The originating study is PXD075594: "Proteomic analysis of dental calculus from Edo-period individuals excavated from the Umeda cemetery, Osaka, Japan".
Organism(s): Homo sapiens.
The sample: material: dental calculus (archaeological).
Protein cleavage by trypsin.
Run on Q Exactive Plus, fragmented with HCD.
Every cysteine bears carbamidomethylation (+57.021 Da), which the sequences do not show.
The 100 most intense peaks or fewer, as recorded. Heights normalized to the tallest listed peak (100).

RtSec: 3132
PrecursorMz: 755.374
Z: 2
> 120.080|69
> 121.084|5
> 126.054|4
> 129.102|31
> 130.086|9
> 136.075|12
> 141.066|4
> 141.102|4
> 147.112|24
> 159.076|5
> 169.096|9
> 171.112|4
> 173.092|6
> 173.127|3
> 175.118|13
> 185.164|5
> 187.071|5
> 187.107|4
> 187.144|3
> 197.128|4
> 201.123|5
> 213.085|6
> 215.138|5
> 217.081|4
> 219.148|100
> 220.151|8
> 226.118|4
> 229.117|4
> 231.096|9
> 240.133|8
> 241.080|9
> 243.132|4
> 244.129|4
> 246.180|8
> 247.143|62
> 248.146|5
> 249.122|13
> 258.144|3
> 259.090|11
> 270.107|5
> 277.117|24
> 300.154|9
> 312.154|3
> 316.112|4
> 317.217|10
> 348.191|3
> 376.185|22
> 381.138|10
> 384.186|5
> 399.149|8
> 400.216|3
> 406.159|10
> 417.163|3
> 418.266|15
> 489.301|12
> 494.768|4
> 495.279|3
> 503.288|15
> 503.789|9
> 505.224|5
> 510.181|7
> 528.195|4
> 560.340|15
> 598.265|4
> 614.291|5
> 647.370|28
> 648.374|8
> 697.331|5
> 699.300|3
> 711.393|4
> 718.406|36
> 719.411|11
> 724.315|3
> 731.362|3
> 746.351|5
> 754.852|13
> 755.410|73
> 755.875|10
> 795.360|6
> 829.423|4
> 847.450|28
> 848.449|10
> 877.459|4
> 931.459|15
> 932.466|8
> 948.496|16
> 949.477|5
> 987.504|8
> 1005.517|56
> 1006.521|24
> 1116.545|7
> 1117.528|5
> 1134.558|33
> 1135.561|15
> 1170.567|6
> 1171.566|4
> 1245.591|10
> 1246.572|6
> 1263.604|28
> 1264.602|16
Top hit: VFEEGTEASAATAVK [99%]
Modified residues: none | Chemical formula: C65H104N16O25 | Backbone bonds with an ion: 13 of 14 | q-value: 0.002 | Species: Homo sapiens | Measured neutral mass: 1508.733 Da | Specificity: one end was not made by the enzyme | Order not fixed by the main ion series: V1-F2
Matched peaks: {"219.148": "a2", "120.080": "imm. F", "247.143": "b2", "1005.517": "y11", "718.406": "y8", "1134.558": "y12", "129.102": "y1-H2O", "647.370": "y7", "847.450": "y9", "1263.604": "y13", "277.117": "int. FE", "147.112": "y1", "1006.521": "y11 iso1", "376.185": "b3", "1264.602": "y13 iso1", "948.496": "y10", "418.266": "y4", "560.340": "y6", "1135.561": "y12 iso1", "249.122": "int. FE-CO", "489.301": "y5", "719.411": "y8 iso1", "259.090": "int. EE", "317.217": "y3", "848.449": "y9 iso1", "1245.591": "y13-H2O", "406.159": "int. FEE", "241.080": "int. EE-H2O", "130.086": "y1-NH3", "231.096": "int. TE", "246.180": "y2", "987.504": "y11-H2O", "648.374": "y7 iso1", "220.151": "a2 iso1", "1116.545": "y12-H2O", "213.085": "int. TE-H2O", "173.092": "int. AT", "1117.528": "y12-NH3", "248.146": "b2 iso1", "159.076": "int. GT", "121.084": "imm. F iso1", "697.331": "y14-NH3²⁺", "187.071": "int. EG", "505.224": "b4", "171.112": "int. AV", "316.112": "int. EEG", "226.118": "int. AAT-H2O", "244.129": "int. AAT", "141.066": "int. GT-H2O", "348.191": "a3"}